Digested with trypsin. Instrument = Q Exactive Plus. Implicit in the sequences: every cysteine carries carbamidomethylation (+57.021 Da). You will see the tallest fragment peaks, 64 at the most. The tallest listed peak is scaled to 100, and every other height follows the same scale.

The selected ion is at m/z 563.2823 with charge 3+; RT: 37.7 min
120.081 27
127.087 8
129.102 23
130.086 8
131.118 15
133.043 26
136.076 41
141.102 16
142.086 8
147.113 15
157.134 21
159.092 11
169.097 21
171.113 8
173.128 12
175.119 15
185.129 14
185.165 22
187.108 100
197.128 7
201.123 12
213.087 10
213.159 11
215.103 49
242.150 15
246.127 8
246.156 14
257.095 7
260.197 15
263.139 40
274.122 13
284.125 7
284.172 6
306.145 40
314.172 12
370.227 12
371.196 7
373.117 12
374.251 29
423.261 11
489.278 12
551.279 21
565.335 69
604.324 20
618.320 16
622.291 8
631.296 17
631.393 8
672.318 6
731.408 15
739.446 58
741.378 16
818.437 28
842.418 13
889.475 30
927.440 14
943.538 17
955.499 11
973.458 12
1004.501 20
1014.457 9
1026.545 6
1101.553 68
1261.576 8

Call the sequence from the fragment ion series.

Precursor record: m/z 563.2823 | charge 3+ | neutral mass 1686.825 Da.

y ladder from the C-terminus, baseline water + proton = 19.018:
y1 147.113: +128.095 = K
y3 374.251: +227.138 = possibly A + R, or L/I + N, or Q + V (order not shown)
y4 489.278: +115.027 = D
y5 618.320: +129.042 = E
y6 731.408: +113.088 = L/I
y7 818.437: +87.029 = S
y8 889.475: +71.038 = A
y9 1004.501: +115.026 = D
y10 1101.553: +97.052 = P
y11 1261.576: +160.023 = C(+57.02)
Taking the last y ion from MH+ leaves 426.26 = a gap, left open

Starting from a proton (1.007), the b series reads from the N-terminus:
b2 215.103: +214.096 = possibly D + V (order not shown)
b3 314.172: +99.069 = V

From b 314.172, y 1261.576 and the neutral mass: 113.09 = L/I

What the steps support is <214.096>VLCPDASLED<227.138>K; they leave the rest open. I and L are not distinguished.

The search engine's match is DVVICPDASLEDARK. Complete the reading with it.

The gap of 214.096 is DV, calculated 214.095.
The gap of 227.138 is AR, calculated 227.138.
Peptide mass: 1686.825 Da (calculated).

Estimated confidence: near certain
Peak annotations: 187.108 a2 | 1101.553 y10 | 215.103 b2 | 889.475 y8 | 374.251 y3 | 818.437 y7 | 133.043 imm C(cam) | 129.102 y1-H2O | 551.279 y10(2+) | 1004.501 y9 | 631.296 y11(2+) | 618.320 y5 | 147.113 y1 | 731.408 y6 | 373.117 int. CPD | 489.278 y4 | 314.172 b3 | 130.086 y1-NH3 | 1261.576 y11 | 622.291 y11-H2O(2+) | 284.125 int. PDA